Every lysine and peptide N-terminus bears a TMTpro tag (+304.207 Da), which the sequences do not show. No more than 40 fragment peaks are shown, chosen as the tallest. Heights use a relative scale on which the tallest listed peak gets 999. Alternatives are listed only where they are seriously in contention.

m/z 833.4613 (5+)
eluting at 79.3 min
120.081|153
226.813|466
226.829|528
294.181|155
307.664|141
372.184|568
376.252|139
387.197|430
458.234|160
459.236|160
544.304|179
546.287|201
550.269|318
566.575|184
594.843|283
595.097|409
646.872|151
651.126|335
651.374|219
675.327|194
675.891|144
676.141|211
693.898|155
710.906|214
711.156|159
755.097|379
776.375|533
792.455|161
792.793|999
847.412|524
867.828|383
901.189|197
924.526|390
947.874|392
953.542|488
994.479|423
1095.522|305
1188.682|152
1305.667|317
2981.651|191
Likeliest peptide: GDHELNEVKAEKLPQVASPLTFATEEEIR (0.99)
Modified residues: only the fixed ones | Molecular formula: C166[13C]21H303N41[15N]6O58 | Calculated monoisotopic mass: 4162.2732 Da | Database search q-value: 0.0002 | Neutral mass: 4162.270 Da | Order not shown by the fragments: G1-H3, L5-E7, V8-K9, A10-K12, P14-Q15, V16-A17, P19-L20, E26-R29
Fragment assignments: 120.081 imm. F; 307.664 b_3²⁺; 372.184 b_4²⁺; 544.304 b_9³⁺; 546.287 y_4; 550.269 b_7²⁺; 675.327 y_5; 755.097 b_12³⁺; 776.375 y_6; 792.793 b_13³⁺; 847.412 y_7; 867.828 b_15³⁺; 924.526 b_17³⁺; 953.542 b_18³⁺; 994.479 y_8; 1095.522 y_9; 1188.682 b_13²⁺; 1305.667 y_11

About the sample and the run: Enzymatic digestion was performed using trypsin. Acquired on Orbitrap Fusion Lumos.